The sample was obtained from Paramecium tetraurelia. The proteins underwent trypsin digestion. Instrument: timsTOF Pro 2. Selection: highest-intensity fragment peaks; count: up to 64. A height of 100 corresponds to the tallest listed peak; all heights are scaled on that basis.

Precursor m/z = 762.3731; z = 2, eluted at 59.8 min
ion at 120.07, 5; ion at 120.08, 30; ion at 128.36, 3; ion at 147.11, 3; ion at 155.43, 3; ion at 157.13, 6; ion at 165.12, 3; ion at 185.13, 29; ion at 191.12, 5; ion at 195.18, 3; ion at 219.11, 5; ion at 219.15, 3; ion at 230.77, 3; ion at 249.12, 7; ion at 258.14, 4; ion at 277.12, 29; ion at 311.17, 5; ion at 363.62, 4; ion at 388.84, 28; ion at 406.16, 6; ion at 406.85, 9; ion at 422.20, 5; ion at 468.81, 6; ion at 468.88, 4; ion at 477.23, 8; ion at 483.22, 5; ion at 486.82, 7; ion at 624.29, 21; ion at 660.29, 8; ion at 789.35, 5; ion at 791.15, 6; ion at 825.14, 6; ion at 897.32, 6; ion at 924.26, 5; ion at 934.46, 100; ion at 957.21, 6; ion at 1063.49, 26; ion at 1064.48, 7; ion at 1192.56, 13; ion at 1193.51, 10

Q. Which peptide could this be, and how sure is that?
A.
#1 IAFEEPNVFSDQK | 99%

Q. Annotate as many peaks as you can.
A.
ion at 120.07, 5 n/a; ion at 120.08, 30 imm(F); ion at 128.36, 3 n/a; ion at 147.11, 3 y1; ion at 155.43, 3 n/a; ion at 157.13, 6 a2; ion at 165.12, 3 n/a; ion at 185.13, 29 b2; ion at 191.12, 5 int AF-CO; ion at 195.18, 3 n/a; ion at 219.11, 5 int AF; ion at 219.15, 3 n/a; ion at 230.77, 3 n/a; ion at 249.12, 7 int FE-CO; ion at 258.14, 4 y2-NH3; ion at 277.12, 29 int FE; ion at 311.17, 5 int PNV; ion at 363.62, 4 n/a; ion at 388.84, 28 n/a; ion at 406.16, 6 int FEE; ion at 406.85, 9 n/a; ion at 422.20, 5 n/a; ion at 468.81, 6 n/a; ion at 468.88, 4 n/a; ion at 477.23, 8 y4; ion at 483.22, 5 n/a; ion at 486.82, 7 n/a; ion at 624.29, 21 y5; ion at 660.29, 8 int PNVFSD; ion at 789.35, 5 n/a; ion at 791.15, 6 n/a; ion at 825.14, 6 n/a; ion at 897.32, 6 n/a; ion at 924.26, 5 n/a; ion at 934.46, 100 y8; ion at 957.21, 6 n/a; ion at 1063.49, 26 y9; ion at 1064.48, 7 n/a; ion at 1192.56, 13 y10; ion at 1193.51, 10 n/a

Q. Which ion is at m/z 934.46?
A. m/z: 934.46 | Ion: y8 | Description: the last 8 residues (PNVFSDQK), charge 1+

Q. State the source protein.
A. SWIRM domain-containing protein (GSPATT00006560001, A0C5J4), residues 479 to 491.

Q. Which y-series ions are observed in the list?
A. y1, y4, y5, y8, y9 and y10.

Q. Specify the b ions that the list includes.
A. b2.